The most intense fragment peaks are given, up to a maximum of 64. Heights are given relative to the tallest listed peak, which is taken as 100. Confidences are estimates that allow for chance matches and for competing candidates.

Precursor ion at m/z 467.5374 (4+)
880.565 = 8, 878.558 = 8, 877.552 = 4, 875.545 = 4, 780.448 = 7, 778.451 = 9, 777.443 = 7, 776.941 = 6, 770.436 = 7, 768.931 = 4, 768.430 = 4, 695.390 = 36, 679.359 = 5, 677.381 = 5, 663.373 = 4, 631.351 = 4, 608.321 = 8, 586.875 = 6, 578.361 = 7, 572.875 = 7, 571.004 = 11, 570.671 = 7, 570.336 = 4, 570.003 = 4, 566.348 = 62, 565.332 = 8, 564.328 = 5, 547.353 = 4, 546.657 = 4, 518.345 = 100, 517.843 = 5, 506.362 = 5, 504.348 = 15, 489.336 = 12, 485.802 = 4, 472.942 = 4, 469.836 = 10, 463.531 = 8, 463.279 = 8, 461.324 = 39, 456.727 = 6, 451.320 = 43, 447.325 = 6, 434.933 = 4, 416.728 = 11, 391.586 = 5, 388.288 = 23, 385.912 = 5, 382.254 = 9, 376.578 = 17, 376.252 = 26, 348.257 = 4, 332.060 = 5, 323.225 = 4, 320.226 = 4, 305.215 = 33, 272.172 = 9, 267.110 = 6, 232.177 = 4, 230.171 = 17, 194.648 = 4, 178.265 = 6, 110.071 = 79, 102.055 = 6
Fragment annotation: 451.320 = y1 +K(+304.21); 566.348 = y2 +D; 695.390 = y3 +E; 416.728 = y4++ +H; 376.252 = b1 +(+304.21)-A; 489.336 = b2 +L; 461.324 = b3++ +K(+304.21); 518.345 = b4++ +N; 586.875 = b5++ +H; 391.586 = b5+++; 472.942 = b7+++ +ED; 677.381 = y3-H2O; 578.361 = b5-NH3++; 348.257 = a1; 463.279 = precursor-NH3++++; 267.110 = int HE; 547.353 = int K(+304.21)N; 102.055 = E immonium; 110.071 = H immonium; 305.215 = cleaved tag; 463.531 = precursor-NH3++++ M+1
Sequence: (+304.21)-ALK(+304.21)NHEDK(+304.21), confident
Modifications: a TMTpro tag on the N-terminus, a TMTpro tag on K3 and a TMTpro tag on K8
Elemental formula: C64[13C]21H142N16[15N]6O23
Theoretical neutral mass: 1866.1145 Da
Mass error: +3.2 ppm
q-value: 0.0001
Measured neutral mass: 1866.120 Da

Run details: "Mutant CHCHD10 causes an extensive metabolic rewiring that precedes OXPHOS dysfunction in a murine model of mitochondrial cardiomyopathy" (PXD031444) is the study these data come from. The sample was prepared from Mus musculus. Experimental condition: material: heart. The proteins were cleaved with trypsin. Fragmentation was carried out by HCD, with Orbitrap Fusion Lumos as the instrument.